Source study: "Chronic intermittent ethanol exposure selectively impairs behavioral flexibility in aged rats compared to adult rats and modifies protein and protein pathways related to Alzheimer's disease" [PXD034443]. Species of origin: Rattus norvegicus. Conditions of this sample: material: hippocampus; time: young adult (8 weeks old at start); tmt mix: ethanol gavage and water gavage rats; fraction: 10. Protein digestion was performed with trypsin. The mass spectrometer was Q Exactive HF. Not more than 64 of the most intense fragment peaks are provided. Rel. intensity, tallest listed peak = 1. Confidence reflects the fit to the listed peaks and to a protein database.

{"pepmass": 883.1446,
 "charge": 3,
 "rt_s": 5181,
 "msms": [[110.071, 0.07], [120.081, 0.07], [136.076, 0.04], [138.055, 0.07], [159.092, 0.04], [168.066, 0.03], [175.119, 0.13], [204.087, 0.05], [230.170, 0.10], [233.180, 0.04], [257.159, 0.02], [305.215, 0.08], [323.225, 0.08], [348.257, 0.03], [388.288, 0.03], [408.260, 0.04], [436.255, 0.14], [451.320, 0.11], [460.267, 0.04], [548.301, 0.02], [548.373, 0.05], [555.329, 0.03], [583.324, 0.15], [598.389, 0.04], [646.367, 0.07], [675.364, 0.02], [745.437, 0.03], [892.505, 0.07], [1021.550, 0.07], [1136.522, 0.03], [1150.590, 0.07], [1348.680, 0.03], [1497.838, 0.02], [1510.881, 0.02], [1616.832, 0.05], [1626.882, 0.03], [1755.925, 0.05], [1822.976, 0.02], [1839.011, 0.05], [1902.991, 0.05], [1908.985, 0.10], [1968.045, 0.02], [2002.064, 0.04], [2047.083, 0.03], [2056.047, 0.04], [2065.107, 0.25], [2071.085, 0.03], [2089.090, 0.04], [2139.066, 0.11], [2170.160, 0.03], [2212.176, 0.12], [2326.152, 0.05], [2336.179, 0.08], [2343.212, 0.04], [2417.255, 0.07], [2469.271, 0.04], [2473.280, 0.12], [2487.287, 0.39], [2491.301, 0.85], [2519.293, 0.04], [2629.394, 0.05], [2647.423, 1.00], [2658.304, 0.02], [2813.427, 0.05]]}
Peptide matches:
1) [TMTpro]-MFPEQQK[TMTpro]EEFVSVWVR (0.99)
Formula: C110[13C]14H189N25[15N]4O32S; Theoretical neutral mass: 2646.4125 Da; Mass error: -0.2 ppm; Explained intensity: 48%; Backbone bonds with an ion: 12 of 15; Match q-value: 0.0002; Taxon: Rattus norvegicus; Observed mass: 2646.412 Da
Ion assignments:
mz,ion
2647.423,parent
2065.107,y(14)
583.324,b(2)
436.255,b(1)
175.119,y(1)
2212.176,y(15)
305.215,intact tag
120.081,immonium F
1021.550,y(8)
892.505,y(7)
1150.590,y(9)
646.367,y(5)
1839.011,y(12)
1902.991,b(10)
1755.925,b(9)
460.267,y(3)
159.092,immonium W
2089.090,b(12)
2002.064,b(11)
408.260,a(1)
555.329,a(2)
1626.882,b(8)
2170.160,b(13)-H2O
745.437,y(6)
2047.083,y(14)-H2O
2071.085,b(12)-H2O
1968.045,y(13)
257.159,y(2)-NH3
1497.838,b(7)